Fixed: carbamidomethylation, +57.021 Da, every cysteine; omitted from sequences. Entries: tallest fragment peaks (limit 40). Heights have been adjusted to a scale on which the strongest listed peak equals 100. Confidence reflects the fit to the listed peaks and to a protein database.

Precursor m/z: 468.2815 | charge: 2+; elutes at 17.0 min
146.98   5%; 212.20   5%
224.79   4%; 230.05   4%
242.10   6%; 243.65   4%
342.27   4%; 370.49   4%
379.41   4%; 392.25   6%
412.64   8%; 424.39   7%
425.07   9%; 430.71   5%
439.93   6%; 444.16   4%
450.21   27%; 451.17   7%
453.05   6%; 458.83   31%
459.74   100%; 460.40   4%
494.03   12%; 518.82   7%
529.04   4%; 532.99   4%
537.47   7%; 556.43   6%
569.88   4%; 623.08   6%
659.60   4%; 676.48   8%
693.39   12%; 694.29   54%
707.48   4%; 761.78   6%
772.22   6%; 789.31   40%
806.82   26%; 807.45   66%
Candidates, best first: {"KLAEAYIK": "near certain, 99%"}
Modified residues: none
Molecular formula: C44H74N10O12
Theoretical neutral mass: 934.5488 Da
Share of listed intensity explained: 42%
Protein's organism: Trichococcus patagoniensis
Fragment assignments:
146.98   5% y1; 212.20   5% unassigned
224.79   4% unassigned; 230.05   4% unassigned
242.10   6% unassigned; 243.65   4% unassigned
342.27   4% unassigned; 370.49   4% unassigned
379.41   4% unassigned; 392.25   6% unassigned
412.64   8% unassigned; 424.39   7% unassigned
425.07   9% b4-NH3; 430.71   5% unassigned
439.93   6% unassigned; 444.16   4% unassigned
450.21   27% unassigned; 451.17   7% unassigned
453.05   6% unassigned; 458.83   31% precursor-H2O++
459.74   100% unassigned; 460.40   4% unassigned
494.03   12% y4; 518.82   7% unassigned
529.04   4% unassigned; 532.99   4% unassigned
537.47   7% unassigned; 556.43   6% unassigned
569.88   4% unassigned; 623.08   6% unassigned
659.60   4% unassigned; 676.48   8% unassigned
693.39   12% unassigned; 694.29   54% y6
707.48   4% unassigned; 761.78   6% unassigned
772.22   6% b7-NH3; 789.31   40% b7
806.82   26% unassigned; 807.45   66% y7

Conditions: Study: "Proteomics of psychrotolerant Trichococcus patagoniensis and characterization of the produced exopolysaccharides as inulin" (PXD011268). The analysed material came from Trichococcus patagoniensis. Sample details: strain: DSM 18806T; material: cells; treatment: growth at 30 °C; extract: French press lysate, in-gel tryptic digest; fraction: gel slice d. Cleavage enzyme: trypsin. For these measurements the instrument was LTQ Orbitrap and fragmentation was done by CID. Low-resolution MS/MS; allow 0.5 m/z on fragment masses.